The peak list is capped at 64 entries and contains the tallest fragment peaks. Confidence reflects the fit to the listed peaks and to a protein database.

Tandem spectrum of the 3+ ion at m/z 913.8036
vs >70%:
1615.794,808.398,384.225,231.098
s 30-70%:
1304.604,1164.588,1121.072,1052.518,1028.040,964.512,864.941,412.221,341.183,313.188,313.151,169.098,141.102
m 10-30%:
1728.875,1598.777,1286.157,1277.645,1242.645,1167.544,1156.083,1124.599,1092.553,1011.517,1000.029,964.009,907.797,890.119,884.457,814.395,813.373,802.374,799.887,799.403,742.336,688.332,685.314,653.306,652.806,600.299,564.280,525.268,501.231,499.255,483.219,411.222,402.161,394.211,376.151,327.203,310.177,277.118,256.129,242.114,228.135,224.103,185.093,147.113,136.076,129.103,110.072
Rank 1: APSGVSGEGAVVLPTIHDHINYNTYK - 0.90
PTMs: none
Formula: C122H187N33O39
Precursor mass error: +8.2 ppm
Matched intensity: 84%
Bond coverage: 21 of 25
Source protein: Leucine-rich repeat-containing protein 4 (LRRC4, Q9HBW1)
Position in protein: 586-611
Organism: Homo sapiens
Peak labels:
110.072  immonium H
129.103  y1-H2O
136.076  immonium Y
141.102  a2
147.113  y1
169.098  b2
185.093  int(PS)
224.103  int(PSG-H2O)
228.135  a3
242.114  int(PSG)
256.129  b3
310.177  y2
313.151  b4
327.203  int(GAVV)
341.183  int(PSGV)
384.225  a5
394.211  b5-H2O
411.222  y3
412.221  b5
499.255  b6
525.268  y4
564.280  int(PTIHD)
652.806  y10++
653.306  y10++ isotope
685.314  b8
688.332  y5
742.336  b9
799.887  y13-NH3++
802.374  y6
808.398  y13++
813.373  b10
864.941  y14++
890.119  y25+++
907.797  precursor-H2O+++
964.009  y16++
964.512  y16++ isotope
1011.517  b12
1028.040  y18++
1052.518  y8
1092.553  y19++
1121.072  y20++
1124.599  b13
1156.083  b23-H2O++
1164.588  y21++
1167.544  y9
1277.645  y24-NH3++
1286.157  y24++
1304.604  y10
1598.777  y13-NH3
1615.794  y13
1728.875  y14

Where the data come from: The sample under study is from Homo sapiens. Peptides were fragmented with HCD.